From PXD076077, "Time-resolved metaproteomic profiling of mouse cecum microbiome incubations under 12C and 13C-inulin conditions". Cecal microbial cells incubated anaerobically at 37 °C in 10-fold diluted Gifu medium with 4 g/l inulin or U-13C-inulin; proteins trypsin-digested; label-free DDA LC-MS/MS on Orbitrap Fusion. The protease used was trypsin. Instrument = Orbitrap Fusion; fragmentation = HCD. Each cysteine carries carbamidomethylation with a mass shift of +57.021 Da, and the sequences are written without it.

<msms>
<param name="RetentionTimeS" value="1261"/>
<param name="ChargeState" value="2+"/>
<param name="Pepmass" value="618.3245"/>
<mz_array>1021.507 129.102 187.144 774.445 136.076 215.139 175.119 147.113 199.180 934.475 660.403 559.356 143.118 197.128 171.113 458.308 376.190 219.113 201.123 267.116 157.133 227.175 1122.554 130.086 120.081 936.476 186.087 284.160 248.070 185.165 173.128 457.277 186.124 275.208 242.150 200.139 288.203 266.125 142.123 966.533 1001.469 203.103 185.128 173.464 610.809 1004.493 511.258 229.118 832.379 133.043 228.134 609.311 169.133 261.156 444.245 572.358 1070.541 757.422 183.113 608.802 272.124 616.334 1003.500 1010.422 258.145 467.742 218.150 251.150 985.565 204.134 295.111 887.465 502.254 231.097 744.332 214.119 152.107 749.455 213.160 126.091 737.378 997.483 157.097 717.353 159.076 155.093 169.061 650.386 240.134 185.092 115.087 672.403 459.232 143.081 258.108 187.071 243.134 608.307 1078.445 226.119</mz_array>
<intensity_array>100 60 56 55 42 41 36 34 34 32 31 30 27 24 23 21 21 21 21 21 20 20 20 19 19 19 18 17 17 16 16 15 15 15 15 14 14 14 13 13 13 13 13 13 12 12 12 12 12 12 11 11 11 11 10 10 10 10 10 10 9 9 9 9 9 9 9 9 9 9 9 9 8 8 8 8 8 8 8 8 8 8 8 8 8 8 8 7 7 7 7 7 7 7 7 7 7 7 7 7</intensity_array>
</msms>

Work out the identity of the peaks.
y1 175.119, y2 288.203, y4 458.308, y5 559.356, y6 660.403, y7 774.445, y8 934.475, y8^2 467.742, y9 1021.507, y9^2 511.258, y10 1122.554, b2 215.139, y7-17 757.422, y8-17^2 459.232, y9-18 1003.500, y9-18^2 502.254, b2-18 197.128, b3-18 284.160, a2 187.144, imm(C(cam)) 133.043

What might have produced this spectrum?
LTSCNTTGLIR, 99%

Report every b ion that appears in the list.
b2.